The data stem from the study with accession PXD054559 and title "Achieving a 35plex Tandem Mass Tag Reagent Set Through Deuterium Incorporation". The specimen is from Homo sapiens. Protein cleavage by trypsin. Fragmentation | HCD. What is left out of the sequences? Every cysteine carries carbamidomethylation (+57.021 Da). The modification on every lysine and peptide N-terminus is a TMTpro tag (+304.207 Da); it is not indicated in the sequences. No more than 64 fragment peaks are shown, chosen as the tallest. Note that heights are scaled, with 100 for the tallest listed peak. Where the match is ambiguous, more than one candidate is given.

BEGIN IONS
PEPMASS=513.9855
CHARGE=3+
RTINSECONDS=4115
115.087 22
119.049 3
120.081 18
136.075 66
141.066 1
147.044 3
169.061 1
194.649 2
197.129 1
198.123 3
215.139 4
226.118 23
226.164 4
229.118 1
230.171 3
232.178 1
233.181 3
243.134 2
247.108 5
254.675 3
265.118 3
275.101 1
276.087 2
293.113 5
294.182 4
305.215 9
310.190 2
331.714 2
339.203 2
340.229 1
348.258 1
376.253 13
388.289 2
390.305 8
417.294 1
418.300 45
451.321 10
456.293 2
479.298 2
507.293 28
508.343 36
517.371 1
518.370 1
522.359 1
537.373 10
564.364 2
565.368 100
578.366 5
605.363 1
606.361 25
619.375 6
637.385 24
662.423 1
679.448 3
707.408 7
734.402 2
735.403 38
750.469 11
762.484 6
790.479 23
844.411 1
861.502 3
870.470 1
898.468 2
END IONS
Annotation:
120.08 → imm F
198.12 → int(PQ-28)
215.14 → int(LE-28)
226.12 → int(PQ)
226.16 → y1(2+)
243.13 → int(LE)
254.68 → y2(2+)
305.22 → whole tag
310.19 → y3-18(2+)
339.20 → int(PQL)
390.31 → a1
418.30 → b1
451.32 → y1
508.34 → y2
537.37 → a2
565.37 → b2
619.38 → y3-18
637.39 → y3
662.42 → b3
750.47 → y4
762.48 → a4
790.48 → b4
861.50 → y5-17
Shortlist:
1) LFPQLEGK (prob. 0.99)
PTMs: only the fixed ones | Calculated monoisotopic mass: 1538.9318 Da | Precursor error: +1.9 ppm | Matched intensity: 56%